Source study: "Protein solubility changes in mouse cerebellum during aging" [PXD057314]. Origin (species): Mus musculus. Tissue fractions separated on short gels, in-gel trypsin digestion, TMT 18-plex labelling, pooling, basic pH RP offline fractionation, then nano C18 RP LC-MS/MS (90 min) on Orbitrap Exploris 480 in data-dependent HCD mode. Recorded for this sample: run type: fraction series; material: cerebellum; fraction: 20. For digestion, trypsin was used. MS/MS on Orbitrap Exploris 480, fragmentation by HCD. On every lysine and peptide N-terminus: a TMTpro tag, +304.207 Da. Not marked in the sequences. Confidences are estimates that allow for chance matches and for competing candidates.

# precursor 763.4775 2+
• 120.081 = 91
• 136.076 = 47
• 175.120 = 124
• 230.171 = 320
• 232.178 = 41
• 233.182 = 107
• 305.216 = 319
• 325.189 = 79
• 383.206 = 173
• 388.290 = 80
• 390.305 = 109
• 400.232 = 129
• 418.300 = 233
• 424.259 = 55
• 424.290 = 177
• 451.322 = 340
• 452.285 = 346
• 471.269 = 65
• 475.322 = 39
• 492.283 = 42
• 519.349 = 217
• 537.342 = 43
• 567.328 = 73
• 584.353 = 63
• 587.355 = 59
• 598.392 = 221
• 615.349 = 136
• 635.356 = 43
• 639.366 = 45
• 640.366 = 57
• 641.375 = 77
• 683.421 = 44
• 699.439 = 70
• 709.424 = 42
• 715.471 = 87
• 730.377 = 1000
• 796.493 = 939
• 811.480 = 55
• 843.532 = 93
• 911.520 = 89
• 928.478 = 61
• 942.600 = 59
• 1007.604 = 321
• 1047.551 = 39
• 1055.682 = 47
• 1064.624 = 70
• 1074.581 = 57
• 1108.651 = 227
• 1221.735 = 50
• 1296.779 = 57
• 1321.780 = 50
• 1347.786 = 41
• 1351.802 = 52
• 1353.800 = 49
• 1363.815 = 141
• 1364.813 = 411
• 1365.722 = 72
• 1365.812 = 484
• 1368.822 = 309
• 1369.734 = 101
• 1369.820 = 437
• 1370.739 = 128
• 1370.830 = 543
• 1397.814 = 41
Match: LTPVQVLAPQR - near certain
Mods: only the fixed ones; Matched intensity: 28%; Cleavages seen: 8 of 10; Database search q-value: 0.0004; Stretches of unproven order: P3-V4, P9-Q10
Fragment ions: y9 at 1007.604 | cleaved tag at 305.216 | b1 at 418.300 | y10 at 1108.651 | b3-H2O at 598.392 | b2 at 519.349 | y3-NH3 at 383.206 | y3 at 400.232 | y1 at 175.120 | a1 at 390.305 | b5 at 843.532 | b4 at 715.471 | internal-PVQ at 325.189 | y5-NH3 at 567.328 | y4 at 471.269 | y5 at 584.353 | b6 at 942.600 | internal-PVQV at 424.259 | y7 at 811.480 | b7 at 1055.682 | y6 at 683.421 | internal-PVQVL at 537.342